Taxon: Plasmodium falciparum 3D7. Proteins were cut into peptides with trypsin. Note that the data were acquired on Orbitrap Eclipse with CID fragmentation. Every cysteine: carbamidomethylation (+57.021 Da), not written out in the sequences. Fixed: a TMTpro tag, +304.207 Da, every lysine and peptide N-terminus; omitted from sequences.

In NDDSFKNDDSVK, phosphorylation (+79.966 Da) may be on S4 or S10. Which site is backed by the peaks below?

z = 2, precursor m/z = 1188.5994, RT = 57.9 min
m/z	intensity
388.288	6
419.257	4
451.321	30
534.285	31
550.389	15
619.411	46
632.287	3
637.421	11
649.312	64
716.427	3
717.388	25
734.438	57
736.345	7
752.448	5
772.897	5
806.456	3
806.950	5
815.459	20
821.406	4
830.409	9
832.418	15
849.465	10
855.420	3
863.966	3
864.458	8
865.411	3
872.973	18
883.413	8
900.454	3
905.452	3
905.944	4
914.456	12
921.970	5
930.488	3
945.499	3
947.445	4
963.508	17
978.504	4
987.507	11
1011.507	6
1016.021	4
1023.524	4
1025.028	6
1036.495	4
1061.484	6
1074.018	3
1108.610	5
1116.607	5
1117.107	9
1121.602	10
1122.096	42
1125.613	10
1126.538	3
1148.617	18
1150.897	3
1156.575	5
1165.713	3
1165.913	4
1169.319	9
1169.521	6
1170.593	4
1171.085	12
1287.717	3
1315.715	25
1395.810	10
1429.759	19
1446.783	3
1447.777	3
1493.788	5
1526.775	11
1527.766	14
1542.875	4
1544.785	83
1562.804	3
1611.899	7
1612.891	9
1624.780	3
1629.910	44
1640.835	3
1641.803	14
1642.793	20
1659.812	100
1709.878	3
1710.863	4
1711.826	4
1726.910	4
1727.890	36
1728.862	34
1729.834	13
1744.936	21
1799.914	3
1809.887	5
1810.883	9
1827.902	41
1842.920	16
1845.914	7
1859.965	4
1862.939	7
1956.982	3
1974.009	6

The location is S10: NDDSFKNDDS[Phospho]VK. y3 at 717.388, b8 at 1544.785 and b9 at 1659.812 will fit S10 but will not fit S4.

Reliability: 0.99
Peak assignments:
- y1, 451.321
- y2, 550.389
- y3, 717.388
- y4, 832.418
- y5, 947.445
- y6, 1061.484
- y7, 1493.788
- y9, 1727.890
- y10, 1842.920
- y10(2+), 921.970
- b1, 419.257
- b2, 534.285
- b3, 649.312
- b4, 736.345
- b5, 883.413
- b6, 1315.715
- b7, 1429.759
- b8, 1544.785
- b8(2+), 772.897
- b9, 1659.812
- b9(2+), 830.409
- y3-98, 619.411
- y4-98, 734.438
- y5-98, 849.465
- y6-98, 963.508
- y7-98, 1395.810
- y8-98, 1542.875
- y9-98, 1629.910
- y9-18, 1709.878
- y9-17, 1710.863
- y9-98(2+), 815.459
- y10-98, 1744.936
- y10-98(2+), 872.973
- y11-98, 1859.965
- y11-98(2+), 930.488
- b3-17, 632.287
- b5-18, 865.411
- b8-18, 1526.775
- b8-17, 1527.766
- b9-18, 1641.803
- b9-17, 1642.793
- b9-18(2+), 821.406
- b11-98, 1827.902
- b11-98(2+), 914.456
- a5, 855.420
- a6, 1287.717